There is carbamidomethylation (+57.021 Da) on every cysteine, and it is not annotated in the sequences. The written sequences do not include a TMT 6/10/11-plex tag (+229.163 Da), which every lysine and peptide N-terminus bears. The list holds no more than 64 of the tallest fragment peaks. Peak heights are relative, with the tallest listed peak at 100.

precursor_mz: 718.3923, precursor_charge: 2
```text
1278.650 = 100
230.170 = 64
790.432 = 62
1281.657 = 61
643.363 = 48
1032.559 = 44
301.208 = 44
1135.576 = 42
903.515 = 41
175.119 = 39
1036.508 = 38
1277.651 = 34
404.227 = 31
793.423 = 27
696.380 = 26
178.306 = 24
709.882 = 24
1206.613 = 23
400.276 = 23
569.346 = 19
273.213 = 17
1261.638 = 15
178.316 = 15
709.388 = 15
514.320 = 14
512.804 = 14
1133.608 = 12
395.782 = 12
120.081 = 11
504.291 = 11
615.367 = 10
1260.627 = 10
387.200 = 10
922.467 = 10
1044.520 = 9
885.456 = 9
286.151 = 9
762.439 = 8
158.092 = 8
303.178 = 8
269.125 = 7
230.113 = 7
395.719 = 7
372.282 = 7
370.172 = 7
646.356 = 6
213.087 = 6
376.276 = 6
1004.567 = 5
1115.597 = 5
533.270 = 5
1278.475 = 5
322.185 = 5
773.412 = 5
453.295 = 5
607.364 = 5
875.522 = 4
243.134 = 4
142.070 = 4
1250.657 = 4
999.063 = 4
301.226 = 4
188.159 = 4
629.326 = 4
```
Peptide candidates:
* AVNEFLETQR 0.99
PTMs: only the fixed ones
Calculated mass: 1434.7670 Da
Intensity explained: 61%
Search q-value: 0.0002
Precursor neutral mass: 1434.770 Da
Residues whose order the peaks leave open: none
Peak annotations: 175.119: y1; 303.178: y2; 404.227: y3; 533.270: y4; 646.356: y5; 793.423: y6; 922.467: y7; 1036.508: y8; 1135.576: y9; 301.208: b1; 400.276: b2; 514.320: b3; 643.363: b4; 790.432: b5; 903.515: b6; 1032.559: b7; 1133.608: b8; 158.092: y1-17; 286.151: y2-17; 387.200: y3-17; 629.326: y5-17; 773.412: b5-17; 1115.597: b8-18; 273.213: a1; 372.282: a2; 615.367: a4; 762.439: a5; 875.522: a6; 1004.567: a7; 709.388: p-18^2+; 709.882: p-17^2+; 230.113: int TQ; 243.134: int LE; 120.081: imm. F; 230.170: cleaved tag

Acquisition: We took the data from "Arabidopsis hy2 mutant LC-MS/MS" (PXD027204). Material from Arabidopsis thaliana was analysed. Seedlings lysed in urea/SDS buffer, FASP digestion, TMT6 labelling, offline pre-fractionation on Ultimate 3000, nano-LC-MS/MS on Orbitrap Fusion Lumos with EASY-nLC; Proteome Discoverer 2.1 and Scaffold Q+. The proteins were cleaved with trypsin. Run on Orbitrap Fusion Lumos, fragmented with HCD.